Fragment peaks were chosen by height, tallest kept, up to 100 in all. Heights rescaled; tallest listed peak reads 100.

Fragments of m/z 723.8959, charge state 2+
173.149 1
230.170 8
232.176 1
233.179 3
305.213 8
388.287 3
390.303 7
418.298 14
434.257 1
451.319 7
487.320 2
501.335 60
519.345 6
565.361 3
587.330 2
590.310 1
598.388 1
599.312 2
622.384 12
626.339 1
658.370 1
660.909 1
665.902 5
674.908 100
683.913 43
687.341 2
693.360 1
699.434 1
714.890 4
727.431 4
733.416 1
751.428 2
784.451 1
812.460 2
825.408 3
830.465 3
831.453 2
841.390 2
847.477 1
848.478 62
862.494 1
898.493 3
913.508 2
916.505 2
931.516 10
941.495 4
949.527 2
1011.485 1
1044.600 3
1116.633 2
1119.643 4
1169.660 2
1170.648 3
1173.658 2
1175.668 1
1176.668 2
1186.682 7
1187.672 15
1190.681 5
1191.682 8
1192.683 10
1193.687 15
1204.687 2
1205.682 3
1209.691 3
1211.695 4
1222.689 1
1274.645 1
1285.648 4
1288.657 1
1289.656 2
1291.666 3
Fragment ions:
451.319: y1 +K(tmtpro)
565.361: y2 +N
622.384: y3 +G
751.428: y4 +E
848.478: y5 +P
418.298: b1 +(tmtpro)-L
599.312: b2 +T(ph)
825.408: b4 +PE
733.416: y4-H2O
830.465: y5-H2O
831.453: y5-NH3
931.516: y6-H3PO4
1011.485: y6-H2O
501.335: b2-H3PO4
598.388: b3-H3PO4
727.431: b4-H3PO4
784.451: b5-H3PO4
898.493: b6-H3PO4
390.303: a1
674.908: precursor-H3PO4^2
714.890: precursor-H2O^2
305.213: intact tag
Best candidate: (tmtpro)-LT(ph)PEGNK(tmtpro) (prob. 99%)
Elemental formula: C48[13C]14H106N11[15N]4O21P
Precursor mass error: -0.3 ppm
Explained intensity: 60%
Bonds covered: 6 of 6
Species: Homo sapiens
Precursor neutral mass: 1445.777 Da
Order not shown by the fragments: none

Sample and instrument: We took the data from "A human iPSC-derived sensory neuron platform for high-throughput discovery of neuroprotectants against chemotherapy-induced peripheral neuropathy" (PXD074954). Species sampled: Homo sapiens. The sample: run type: fraction series; extract: Fe-NTA phosphopeptide enrichment; fraction: 18. Peptides were produced with trypsin as the protease. For these measurements the instrument was Orbitrap Ascend and fragmentation was done by HCD.